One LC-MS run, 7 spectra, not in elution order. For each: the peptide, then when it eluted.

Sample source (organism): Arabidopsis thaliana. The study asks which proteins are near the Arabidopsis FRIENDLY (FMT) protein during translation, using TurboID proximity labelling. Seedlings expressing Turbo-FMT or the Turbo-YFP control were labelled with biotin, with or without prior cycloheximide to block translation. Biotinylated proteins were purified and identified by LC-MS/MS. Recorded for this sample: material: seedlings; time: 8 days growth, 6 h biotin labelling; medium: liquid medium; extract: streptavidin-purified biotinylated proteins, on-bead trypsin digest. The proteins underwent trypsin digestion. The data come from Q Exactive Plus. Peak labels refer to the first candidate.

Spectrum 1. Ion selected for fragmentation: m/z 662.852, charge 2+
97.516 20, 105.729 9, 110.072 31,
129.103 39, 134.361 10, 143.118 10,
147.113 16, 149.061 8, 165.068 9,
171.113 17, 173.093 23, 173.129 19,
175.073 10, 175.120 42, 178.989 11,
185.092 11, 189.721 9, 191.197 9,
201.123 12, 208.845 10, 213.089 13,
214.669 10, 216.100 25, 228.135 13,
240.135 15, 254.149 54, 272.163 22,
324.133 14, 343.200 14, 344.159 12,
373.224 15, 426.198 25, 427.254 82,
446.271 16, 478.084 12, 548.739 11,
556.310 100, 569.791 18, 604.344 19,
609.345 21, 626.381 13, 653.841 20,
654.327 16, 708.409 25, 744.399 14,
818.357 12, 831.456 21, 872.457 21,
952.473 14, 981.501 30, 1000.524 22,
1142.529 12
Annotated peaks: y1 +R 175.120 | y3 +PT 373.224 | y5 +PR 626.381 | y8++ +GAV 427.254 | b2 +VA 171.113 | b3 +G 228.135 | b10 952.473 | y5-NH3 609.345 | y6-NH3 708.409 | a2 143.118 | p-H2O++ 653.841
What it could be:
1. VAGEDGAVPRPTR, 98%
RT: 43.1 min

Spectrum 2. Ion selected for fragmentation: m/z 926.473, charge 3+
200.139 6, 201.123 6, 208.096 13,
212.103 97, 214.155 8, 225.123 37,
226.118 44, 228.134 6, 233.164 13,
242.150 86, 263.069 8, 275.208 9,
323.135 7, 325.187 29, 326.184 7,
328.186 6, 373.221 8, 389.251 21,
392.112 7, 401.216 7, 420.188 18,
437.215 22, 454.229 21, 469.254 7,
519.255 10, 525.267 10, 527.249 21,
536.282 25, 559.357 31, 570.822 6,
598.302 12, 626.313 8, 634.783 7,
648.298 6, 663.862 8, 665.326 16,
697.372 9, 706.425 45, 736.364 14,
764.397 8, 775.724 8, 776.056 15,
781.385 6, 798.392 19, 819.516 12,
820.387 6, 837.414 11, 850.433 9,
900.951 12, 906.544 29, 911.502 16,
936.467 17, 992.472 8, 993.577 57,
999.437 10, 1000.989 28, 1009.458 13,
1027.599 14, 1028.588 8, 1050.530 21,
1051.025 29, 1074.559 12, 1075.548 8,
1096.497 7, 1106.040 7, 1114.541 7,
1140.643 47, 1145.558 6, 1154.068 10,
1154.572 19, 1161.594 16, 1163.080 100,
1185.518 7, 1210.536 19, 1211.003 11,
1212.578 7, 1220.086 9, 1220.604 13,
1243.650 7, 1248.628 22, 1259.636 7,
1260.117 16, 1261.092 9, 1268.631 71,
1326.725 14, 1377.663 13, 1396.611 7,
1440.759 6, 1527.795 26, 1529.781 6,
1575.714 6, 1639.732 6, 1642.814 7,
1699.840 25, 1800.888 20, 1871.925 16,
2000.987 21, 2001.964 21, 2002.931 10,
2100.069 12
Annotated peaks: y2 +KK 275.208 | y3 +N 389.251 | y5 +GL 559.357 | y6 +F 706.425 | y7 +I 819.516 | y8 +S 906.544 | y9 +S 993.577 | y10 +F 1140.643 | y10++ 570.822 | y11 +W 1326.725 | y11++ 663.862 | y12 +N 1440.759 | y13 +S 1527.795 | y13++ 764.397 | y14 +D 1642.814 | y15 +G 1699.840 | y15++ 850.433 | y16 +T 1800.888 | y16++ 900.951 | y17 +A 1871.925 | y17++ 936.467 | y18 +E 2000.987 | y18++ 1000.989 | y19 +V 2100.069 | y19++ 1050.530 | y20++ +Q 1114.541 | y21++ +P 1163.080 | y22++ +N 1220.086 | y23++ +P 1268.631 | b2 +IQ 242.150 | y18-NH3++ 992.472 | y20-NH3++ 1106.040 | y21-H2O++ 1154.068 | y21-NH3++ 1154.572 | y23-H2O++ 1259.636 | y23-NH3++ 1260.117 | b2-NH3 225.123 | a2 214.155 | int(QV-CO) 200.139 | int(SI) 201.123 | int(PN) 212.103 | int(QP) 226.118 | int(QV) 228.134 | int(PQV) 325.187 | int(QPNP) 437.215 | int(PQVE) 454.229 | int(PQVEA) 525.267 | int(PNPQV) 536.282 | int(PQVEAT) 626.313 | int(PNPQVE) 665.326 | y19++ 13C 1051.025
What it could be:
1. IQPNPQVEATGDSNWFSSIFGLNKK, 90%
Likely co-fragmented peptide: LVDM[+15.9949]ESSYLTVEFFR (2+, m/z 926.44): b3 328.186 | y3 469.254 | y4 598.302 | y5 697.372 | y7 911.502 | y8 1074.559 | y9 1161.594 | y10 1248.628 | y11 1377.663 | y13 1639.732
RT: 133.8 min

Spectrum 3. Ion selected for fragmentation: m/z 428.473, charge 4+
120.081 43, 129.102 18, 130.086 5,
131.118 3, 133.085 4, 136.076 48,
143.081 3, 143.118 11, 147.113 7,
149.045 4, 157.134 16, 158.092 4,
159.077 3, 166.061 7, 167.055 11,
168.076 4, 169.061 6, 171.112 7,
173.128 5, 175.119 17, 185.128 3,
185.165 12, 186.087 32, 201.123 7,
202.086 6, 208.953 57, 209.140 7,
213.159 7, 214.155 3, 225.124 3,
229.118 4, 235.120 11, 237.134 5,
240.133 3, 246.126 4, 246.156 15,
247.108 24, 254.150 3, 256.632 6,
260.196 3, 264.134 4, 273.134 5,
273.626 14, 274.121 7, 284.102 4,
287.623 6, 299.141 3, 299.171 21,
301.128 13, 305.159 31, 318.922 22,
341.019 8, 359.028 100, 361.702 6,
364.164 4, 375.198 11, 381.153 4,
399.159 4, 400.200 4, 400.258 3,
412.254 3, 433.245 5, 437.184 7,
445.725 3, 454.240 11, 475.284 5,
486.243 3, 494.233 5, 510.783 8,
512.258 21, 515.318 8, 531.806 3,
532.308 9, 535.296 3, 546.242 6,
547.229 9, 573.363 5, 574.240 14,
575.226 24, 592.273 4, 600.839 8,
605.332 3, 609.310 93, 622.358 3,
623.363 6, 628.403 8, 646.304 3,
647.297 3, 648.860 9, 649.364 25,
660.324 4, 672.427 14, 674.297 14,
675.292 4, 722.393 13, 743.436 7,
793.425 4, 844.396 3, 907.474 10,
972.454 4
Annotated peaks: y1 +R 175.119 | y2 +A 246.156 | y3 +E 375.198 | y4 +H 512.258 | y4++ 256.632 | y5 +P 609.310 | y5++ 305.159 | y6 +L 722.393 | y6++ 361.702 | y8 +GQ 907.474 | y8++ 454.240 | y9++ +L 510.783 | y1-NH3 158.092 | y8-NH3++ 445.725 | b2-H2O 274.121 | b3-H2O 437.184 | b4-H2O 574.240 | b4-NH3 575.226 | b4-H2O++ 287.623 | b5-NH3 674.297 | b7-NH3 844.396 | b8-NH3 972.454 | b8-H2O++ 486.243 | b11-NH3++ 660.324 | a2 264.134 | int(LGQ) 299.171 | int(PHE) 364.164 | int(YHV) 400.200 | int(LGQL) 412.254 | imm. Y 136.076
What it could be:
1. QYYHVLGQLPHEAR, 99%
RT: 89.8 min

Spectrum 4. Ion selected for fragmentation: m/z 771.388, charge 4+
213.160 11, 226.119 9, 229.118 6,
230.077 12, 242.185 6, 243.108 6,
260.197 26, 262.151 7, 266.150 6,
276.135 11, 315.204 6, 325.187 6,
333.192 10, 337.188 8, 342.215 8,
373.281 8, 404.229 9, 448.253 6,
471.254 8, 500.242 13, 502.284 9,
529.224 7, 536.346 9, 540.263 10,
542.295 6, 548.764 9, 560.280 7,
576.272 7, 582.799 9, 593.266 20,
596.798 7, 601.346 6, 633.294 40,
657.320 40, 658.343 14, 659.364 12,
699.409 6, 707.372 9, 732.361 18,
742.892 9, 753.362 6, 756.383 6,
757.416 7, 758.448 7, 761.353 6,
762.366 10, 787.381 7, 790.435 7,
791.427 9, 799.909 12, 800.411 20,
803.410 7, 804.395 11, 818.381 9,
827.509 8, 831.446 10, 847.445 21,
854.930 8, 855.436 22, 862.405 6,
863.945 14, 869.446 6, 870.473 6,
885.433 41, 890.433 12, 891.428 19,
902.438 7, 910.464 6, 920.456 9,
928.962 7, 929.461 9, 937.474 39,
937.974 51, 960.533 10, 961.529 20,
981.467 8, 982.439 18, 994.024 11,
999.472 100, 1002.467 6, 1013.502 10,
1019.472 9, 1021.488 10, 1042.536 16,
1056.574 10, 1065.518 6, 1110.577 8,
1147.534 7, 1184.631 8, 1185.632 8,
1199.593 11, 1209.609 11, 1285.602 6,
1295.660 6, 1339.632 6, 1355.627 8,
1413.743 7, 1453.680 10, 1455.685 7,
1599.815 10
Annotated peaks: y2 +LK 260.197 | y3 +I 373.281 | y4 +Y 536.346 | y5 +Y 699.409 | y6 +K 827.509 | y8 +ND 1056.574 | y9 +Q 1184.631 | y11 +TQ 1413.743 | y11++ 707.372 | y12++ +A 742.892 | y14++ +QN 863.945 | y15++ +F 937.474 | y16++ +L 994.024 | y17++ +P 1042.536 | b3 +KNV 342.215 | b4 +E 471.254 | b5 +A 542.295 | b6 +D 657.320 | b8 +ID 885.433 | b9 +N 999.472 | b9++ 500.242 | b10++ +P 548.764 | b11 +L 1209.609 | b23++ 1355.627 | y2-H2O 242.185 | y10-NH3 1295.660 | y14-H2O++ 854.930 | y14-NH3++ 855.436 | y15-NH3++ 928.962 | b2-NH3 226.119 | b3-NH3 325.187 | b9-H2O 981.467 | b9-NH3 982.439 | b10-NH3++ 540.263 | b11-NH3++ 596.798 | int(VE) 229.118 | int(DN) 230.077 | int(QN) 243.108 | int(FQ) 276.135 | y15-NH3++ 13C 929.461 | y15++ 13C 937.974 | y9 13C 1185.632
What it could be:
1. KNVEADIDNPLFQNATQQNDKYYILK, 90%
RT: 120.8 min

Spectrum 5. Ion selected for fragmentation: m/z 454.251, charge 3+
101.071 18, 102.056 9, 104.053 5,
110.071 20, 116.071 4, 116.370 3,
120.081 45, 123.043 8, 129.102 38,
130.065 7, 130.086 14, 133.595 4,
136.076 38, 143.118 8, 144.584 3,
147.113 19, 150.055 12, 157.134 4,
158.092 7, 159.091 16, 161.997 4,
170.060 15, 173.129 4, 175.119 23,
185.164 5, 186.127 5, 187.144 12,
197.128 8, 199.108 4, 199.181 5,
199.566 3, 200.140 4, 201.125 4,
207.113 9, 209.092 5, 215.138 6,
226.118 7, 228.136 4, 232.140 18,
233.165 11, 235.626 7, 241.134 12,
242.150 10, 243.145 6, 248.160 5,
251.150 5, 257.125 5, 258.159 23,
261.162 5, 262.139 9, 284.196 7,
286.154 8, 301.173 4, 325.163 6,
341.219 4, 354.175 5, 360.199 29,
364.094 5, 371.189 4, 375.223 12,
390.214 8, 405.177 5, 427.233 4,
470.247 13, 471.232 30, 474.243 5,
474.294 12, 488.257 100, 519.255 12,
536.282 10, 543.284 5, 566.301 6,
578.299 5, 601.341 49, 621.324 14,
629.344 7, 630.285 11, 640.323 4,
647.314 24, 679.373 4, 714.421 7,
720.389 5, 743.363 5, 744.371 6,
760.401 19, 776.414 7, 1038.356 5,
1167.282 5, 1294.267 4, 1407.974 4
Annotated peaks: y1 +R 175.119 | y2 +G 232.140 | y3 +Q 360.199 | y4 +Q 488.257 | y5 +L 601.341 | y5++ 301.173 | y6 +L 714.421 | b2 +NK 243.145 | b3 +F 390.214 | b4 +E 519.255 | b5 +Q 647.314 | b6 +L 760.401 | y1-NH3 158.092 | y4-H2O 470.247 | y4-NH3 471.232 | b2-NH3 226.118 | b5-NH3 630.285 | b6-NH3 743.363 | int(QL) 242.150 | int(QQ) 257.125 | int(EQL) 371.189 | int(FEQ) 405.177 | imm. Q 101.071 | imm. E 102.056 | imm. F 120.081
What it could be:
1. NKFEQLLQQGR, 99%
RT: 89.1 min

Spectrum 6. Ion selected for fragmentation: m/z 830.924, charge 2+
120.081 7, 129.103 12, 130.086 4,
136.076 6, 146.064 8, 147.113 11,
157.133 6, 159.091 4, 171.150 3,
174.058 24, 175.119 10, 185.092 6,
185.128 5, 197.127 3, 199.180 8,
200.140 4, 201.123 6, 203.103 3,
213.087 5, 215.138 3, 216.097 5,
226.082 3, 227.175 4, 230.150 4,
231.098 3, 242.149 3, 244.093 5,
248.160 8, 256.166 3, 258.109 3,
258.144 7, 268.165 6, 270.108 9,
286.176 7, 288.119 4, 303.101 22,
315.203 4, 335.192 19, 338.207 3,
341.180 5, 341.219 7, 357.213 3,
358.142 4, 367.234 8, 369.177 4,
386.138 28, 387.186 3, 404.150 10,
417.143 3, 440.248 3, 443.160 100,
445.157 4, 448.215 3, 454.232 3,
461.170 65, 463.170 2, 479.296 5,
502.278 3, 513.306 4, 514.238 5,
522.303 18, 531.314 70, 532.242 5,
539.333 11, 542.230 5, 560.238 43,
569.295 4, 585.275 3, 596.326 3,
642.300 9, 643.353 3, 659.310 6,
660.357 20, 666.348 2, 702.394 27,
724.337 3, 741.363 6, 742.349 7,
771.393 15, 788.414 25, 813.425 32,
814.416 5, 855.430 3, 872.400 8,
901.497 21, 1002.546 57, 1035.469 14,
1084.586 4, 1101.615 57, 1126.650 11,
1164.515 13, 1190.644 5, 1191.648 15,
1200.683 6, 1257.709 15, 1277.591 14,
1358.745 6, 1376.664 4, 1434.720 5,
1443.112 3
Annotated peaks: y1 +K 147.113 | y2 +T 248.160 | y3 +S 335.192 | y5 +PV 531.314 | y6 +E 660.357 | y7 +Q 788.414 | y8 +I 901.497 | y9 +T 1002.546 | y10 +V 1101.615 | y11 +V 1200.683 | y12 +G 1257.709 | y13 +T 1358.745 | b1 +[+42.0106]-M 174.058 | b2 +E 303.101 | b3 +T 404.150 | b4 +G 461.170 | b5 +V 560.238 | b6 +V 659.310 | y1-H2O 129.103 | y1-NH3 130.086 | y2-H2O 230.150 | y5-H2O 513.306 | y7-NH3 771.393 | y10-NH3 1084.586 | b3-H2O 386.138 | b4-H2O 443.160 | b5-H2O 542.230 | b7-H2O 742.349 | b8-H2O 855.430 | a1 146.064 | a5 532.242 | int(PV) 197.127 | int(VT) 201.123 | int(ET-CO) 203.103 | int(ET-H2O) 213.087 | int(TI) 215.138 | int(ET) 231.098 | int(IQ) 242.149 | int(GVV) 256.166 | int(QE) 258.109 | int(TGV) 258.144 | int(ETG-H2O) 270.108 | int(ETG) 288.119 | int(TGVV) 357.213 | int(ETGV) 387.186 | int(QEPV) 454.232
What it could be:
1. [+42.0106]-METGVVTIQEPVSTK, 99%
RT: 114.3 min

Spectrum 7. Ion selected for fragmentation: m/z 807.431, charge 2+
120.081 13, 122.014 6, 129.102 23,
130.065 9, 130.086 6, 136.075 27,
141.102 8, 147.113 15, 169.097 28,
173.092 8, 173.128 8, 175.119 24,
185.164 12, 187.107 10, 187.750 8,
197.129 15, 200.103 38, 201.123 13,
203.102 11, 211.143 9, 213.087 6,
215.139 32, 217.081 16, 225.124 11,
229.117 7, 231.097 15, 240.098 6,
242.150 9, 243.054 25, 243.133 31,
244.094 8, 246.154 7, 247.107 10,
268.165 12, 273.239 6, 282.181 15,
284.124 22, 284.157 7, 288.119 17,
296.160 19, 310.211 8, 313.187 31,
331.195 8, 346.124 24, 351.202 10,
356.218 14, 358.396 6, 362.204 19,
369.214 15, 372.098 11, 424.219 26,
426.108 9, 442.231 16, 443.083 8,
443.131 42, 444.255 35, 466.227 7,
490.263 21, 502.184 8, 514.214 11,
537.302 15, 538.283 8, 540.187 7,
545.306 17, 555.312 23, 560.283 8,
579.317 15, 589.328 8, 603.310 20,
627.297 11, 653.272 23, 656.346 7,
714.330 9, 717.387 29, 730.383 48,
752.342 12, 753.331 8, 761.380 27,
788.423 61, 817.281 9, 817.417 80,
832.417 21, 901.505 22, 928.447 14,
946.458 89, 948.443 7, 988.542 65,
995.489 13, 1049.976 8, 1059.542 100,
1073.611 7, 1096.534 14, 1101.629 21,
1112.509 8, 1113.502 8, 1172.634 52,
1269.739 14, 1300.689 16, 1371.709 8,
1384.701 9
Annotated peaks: y1 +R 175.119 | y2 +A 246.154 | y4 +PT 444.255 | y5 +T 545.306 | y7 +GQ 730.383 | y8 +S 817.417 | y9 +E 946.458 | y10 +L 1059.542 | y11 +L 1172.634 | y12 +Q 1300.689 | y13 +A 1371.709 | b2 +EL 243.133 | b4 +AQ 442.231 | b5 +L 555.312 | y6-NH3 656.346 | y9-H2O 928.447 | b2-H2O 225.124 | b3-H2O 296.160 | b4-H2O 424.219 | b5-H2O 537.302 | b5-NH3 538.283 | a2 215.139 | int(LAQ) 313.187 | int(LLE) 356.218
What it could be:
1. ELAQLLESGQTPTAR, 99%
RT: 96.4 min